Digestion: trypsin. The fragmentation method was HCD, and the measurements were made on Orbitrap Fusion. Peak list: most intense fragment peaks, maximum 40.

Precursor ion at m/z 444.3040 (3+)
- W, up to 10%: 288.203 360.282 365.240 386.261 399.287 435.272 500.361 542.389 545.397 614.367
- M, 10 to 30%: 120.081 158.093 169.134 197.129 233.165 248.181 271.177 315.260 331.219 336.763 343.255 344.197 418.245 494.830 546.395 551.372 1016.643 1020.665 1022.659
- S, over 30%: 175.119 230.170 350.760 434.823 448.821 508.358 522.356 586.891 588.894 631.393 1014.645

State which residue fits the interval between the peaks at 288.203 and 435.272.
They sit 147.069 apart, and that matches phenylalanine (F) (residue mass 147.068).

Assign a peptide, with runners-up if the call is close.
[+229.1629]-LK[+229.1629]PVFIR
Match confidence: 0.99

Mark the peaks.
y1 at 175.12, y2 at 288.20, y3 at 435.27, y5 at 631.39, y6^2 at 494.83, b1 at 343.26, b2^2 at 350.76, b3^2 at 399.29, b4^2 at 448.82, b5^2 at 522.36, y1-NH3 at 158.09, y2-NH3 at 271.18, y3-NH3 at 418.25, y5-NH3 at 614.37, a1 at 315.26, PV-CO internal at 169.13, PV internal at 197.13, PVF internal at 344.20, Imm-F at 120.08, intact tag at 230.17